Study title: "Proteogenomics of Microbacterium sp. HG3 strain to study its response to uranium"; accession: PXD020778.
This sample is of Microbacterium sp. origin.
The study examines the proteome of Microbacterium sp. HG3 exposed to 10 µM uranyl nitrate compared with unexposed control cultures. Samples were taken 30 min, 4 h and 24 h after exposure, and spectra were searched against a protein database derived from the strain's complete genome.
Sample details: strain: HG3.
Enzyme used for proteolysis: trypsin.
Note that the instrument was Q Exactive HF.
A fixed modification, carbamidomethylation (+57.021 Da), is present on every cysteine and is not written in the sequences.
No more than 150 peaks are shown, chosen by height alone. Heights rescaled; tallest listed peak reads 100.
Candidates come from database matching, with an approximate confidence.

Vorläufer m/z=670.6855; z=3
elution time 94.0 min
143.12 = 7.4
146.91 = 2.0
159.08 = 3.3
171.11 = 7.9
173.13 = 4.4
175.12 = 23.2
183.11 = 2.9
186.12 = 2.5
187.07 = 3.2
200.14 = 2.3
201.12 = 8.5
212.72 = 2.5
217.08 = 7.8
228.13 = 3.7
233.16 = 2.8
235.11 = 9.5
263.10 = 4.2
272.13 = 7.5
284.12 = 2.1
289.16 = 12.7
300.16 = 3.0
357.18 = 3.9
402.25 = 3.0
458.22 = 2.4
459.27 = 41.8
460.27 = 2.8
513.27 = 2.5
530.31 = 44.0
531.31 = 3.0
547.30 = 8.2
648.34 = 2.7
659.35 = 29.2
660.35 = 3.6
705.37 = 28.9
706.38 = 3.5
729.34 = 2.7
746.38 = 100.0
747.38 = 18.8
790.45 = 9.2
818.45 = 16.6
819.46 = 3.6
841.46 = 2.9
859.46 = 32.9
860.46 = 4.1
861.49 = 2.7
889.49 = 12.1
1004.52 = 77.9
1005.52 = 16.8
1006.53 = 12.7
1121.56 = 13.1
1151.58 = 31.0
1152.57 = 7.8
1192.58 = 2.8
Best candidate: YRGAVTGLADFLSEAGLNR
How sure: 99%
Mods: none | Calculated mass: 2009.0330 Da | Share of listed intensity explained: 95% | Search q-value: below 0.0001 | From protein: Adenylosuccinate lyase (purB, A0ACD4BAY7) | Residues the ladder does not order: Y1-V5
Peak identities: 143.12 int. AV-CO; 159.08 int. TG; 171.11 int. AV; 173.13 int. VT-CO; 175.12 y1+; 183.11 int. VT-H2O; 187.07 int. AD; 200.14 int. LN-CO; 201.12 int. VT; 217.08 int. SE; 228.13 int. LN; 235.11 int. DF-CO; 263.10 int. DF; 272.13 y2-NH3+; 289.16 y2+; 300.16 int. LAD; 357.18 int. GLAD; 402.25 y3+; 459.27 y4+; 460.27 y4+ M+1; 513.27 y5-NH3+; 530.31 y5+; 531.31 y5+ M+1; 547.30 b5+; 648.34 b6+; 659.35 y6+; 660.35 y6+ M+1; 705.37 b7+; 706.38 b7+ M+1; 746.38 y7+; 747.38 y7+ M+1; 790.45 a8+; 818.45 b8+; 841.46 y8-H2O+; 859.46 y8+; 860.46 y8+ M+1; 861.49 a9+; 889.49 b9+; 1004.52 b10+; 1005.52 b10+ M+1; 1006.53 b10+ M+2; 1121.56 y10+; 1151.58 b11+